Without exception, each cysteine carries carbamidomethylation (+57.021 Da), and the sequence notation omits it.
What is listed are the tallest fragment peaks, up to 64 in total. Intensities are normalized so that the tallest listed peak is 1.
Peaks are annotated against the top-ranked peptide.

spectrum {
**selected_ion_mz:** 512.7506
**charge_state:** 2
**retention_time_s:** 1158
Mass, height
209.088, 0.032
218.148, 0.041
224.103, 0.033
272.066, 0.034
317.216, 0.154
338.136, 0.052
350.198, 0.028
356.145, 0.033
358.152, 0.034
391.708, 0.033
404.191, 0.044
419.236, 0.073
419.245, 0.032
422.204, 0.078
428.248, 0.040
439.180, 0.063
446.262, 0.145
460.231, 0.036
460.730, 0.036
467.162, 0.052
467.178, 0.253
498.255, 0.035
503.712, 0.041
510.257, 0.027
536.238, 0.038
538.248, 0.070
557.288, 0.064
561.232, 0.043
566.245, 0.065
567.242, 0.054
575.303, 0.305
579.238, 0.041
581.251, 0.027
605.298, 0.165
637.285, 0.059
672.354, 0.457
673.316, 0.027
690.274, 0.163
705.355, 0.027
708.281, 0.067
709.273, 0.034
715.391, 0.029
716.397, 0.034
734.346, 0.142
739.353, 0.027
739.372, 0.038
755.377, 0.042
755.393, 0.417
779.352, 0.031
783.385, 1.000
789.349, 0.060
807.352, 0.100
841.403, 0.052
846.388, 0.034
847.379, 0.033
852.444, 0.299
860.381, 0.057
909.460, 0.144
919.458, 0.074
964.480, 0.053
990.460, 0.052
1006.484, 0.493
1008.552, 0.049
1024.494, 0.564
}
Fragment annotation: {"precursor": 1024.49, "y6": 672.35, "y7": 755.39, "y5": 575.30, "y8": 852.44, "b7-H2O": 690.27, "y3": 317.22, "y4": 446.26, "y9": 909.46, "b8": 807.35, "b7": 708.28, "y5-H2O": 557.29, "int. T(-h2o)PEE": 439.18, "b8-H2O": 789.35, "b9-H2O": 860.38, "int. PEE-H2O": 338.14, "b6-H2O": 561.23, "y2": 218.15, "b6": 579.24, "y4-H2O": 428.25, "int. PEE": 356.15, "a8": 779.35}
Best candidate: DGPT(-h2o)PEEVAK (90%)
Mods: dehydration on T4
Molecular formula: C44H69N11O17
Precursor mass error: -0.6 ppm
Cleavages seen: 8 of 9
Source protein: M16 family peptidase (CCNA_02661, A0A0H3CB39)
Taxon: Caulobacter vibrioides
Precursor neutral mass: 1023.487 Da
Order not fixed by the main ion series: A9-K10

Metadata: Material from Caulobacter vibrioides NA1000 was analysed. Conditions of this sample: strain: NA1000; material: whole cells. The peptides result from digestion with trypsin. The instrument in this experiment was timsTOF Pro.